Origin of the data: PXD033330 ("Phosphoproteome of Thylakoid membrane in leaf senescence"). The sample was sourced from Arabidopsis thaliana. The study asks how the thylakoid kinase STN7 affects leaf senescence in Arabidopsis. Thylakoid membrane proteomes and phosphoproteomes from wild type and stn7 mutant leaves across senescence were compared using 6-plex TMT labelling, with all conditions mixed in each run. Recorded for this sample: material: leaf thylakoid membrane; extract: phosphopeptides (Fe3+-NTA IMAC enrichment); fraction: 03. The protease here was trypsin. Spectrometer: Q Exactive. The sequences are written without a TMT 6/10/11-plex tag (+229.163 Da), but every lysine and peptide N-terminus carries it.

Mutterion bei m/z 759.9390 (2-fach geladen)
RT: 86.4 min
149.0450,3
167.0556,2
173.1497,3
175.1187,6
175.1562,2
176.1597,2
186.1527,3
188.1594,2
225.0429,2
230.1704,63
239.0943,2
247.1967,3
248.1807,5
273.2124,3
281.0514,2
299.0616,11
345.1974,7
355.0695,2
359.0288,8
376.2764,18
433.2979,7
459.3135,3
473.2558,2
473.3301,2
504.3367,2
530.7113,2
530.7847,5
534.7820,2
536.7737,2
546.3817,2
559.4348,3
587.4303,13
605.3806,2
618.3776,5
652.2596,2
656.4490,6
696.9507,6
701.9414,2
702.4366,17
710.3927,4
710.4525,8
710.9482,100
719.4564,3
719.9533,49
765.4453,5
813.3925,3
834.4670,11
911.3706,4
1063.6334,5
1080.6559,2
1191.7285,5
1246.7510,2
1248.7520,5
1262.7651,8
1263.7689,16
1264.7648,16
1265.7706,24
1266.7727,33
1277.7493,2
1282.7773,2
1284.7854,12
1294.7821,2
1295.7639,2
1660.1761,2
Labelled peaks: 230.1704 tag ion, 376.2764 y(1)+, 433.2979 y(2)+, 534.7820 b(5)-H2O++, 559.4348 a(1)+, 587.4303 b(1)+, 618.3776 y(4)+, 656.4490 b(2)-H3PO4+, 710.9482 precursor-H3PO4++, 765.4453 y(5)+, 834.4670 y(6)-H3PO4+
Sequence: KS[Phospho]FGQGK, 0.99
Elemental formula: C57[13C]12H115N13[15N]3O19P; Theoretical neutral mass: 1517.8576 Da; Mass error: +3.9 ppm; Matched intensity: 42%; Bonds covered: 5 of 6; Measured neutral mass: 1517.863 Da; Order not fixed by the main ion series: G4-Q5